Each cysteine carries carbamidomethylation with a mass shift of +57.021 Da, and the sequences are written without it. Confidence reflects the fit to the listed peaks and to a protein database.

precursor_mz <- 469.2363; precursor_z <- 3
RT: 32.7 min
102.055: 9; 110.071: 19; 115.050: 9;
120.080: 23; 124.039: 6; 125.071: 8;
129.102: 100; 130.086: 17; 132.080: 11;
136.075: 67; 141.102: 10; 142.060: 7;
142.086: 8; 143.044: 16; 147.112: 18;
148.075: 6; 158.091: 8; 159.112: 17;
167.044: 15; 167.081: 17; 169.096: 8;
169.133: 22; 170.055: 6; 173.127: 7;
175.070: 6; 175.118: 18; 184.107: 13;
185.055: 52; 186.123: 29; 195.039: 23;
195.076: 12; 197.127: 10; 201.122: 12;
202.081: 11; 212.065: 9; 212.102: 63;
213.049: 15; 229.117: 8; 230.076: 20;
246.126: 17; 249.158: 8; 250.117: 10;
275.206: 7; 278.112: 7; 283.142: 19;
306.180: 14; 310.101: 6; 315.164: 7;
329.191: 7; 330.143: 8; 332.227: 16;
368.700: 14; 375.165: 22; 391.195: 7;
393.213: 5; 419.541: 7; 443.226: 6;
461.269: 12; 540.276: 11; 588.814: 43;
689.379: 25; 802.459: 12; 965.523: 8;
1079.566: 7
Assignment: DNPNYIVEEGKK
Match confidence: almost certain
Other candidates: -
Elemental formula: C61H96N16O22
Calculated monoisotopic mass: 1404.6885 Da
Explained intensity: 42%
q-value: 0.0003
Observed mass: 1404.687 Da
Stretches of unproven order: D1-N2, V7-E8
Annotated peaks: immonium E 102.055, y1-H2O 129.102, y1-NH3 130.086, immonium Y 136.075, y1 147.112, a2 202.081, b2-H2O 212.065, b2-NH3 213.049, b2 230.076, y2 275.206, b3-NH3 310.101, internal EGK 315.164, y3 332.227, internal PNY 375.165, internal NYI 391.195, y4 461.269, y10++ 588.814, y6 689.379, y7 802.459, y8 965.523, y9 1079.566

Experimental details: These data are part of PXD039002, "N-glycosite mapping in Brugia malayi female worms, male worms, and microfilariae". The material is from Brugia malayi. Recorded for this sample: material: microfilariae; time: microfilariae; treatment: PNGase F deglycosylation in 18O water; extract: total tryptic peptides (no enrichment). Proteolysis: trypsin. Acquisition details: instrument Q Exactive, fragmentation HCD.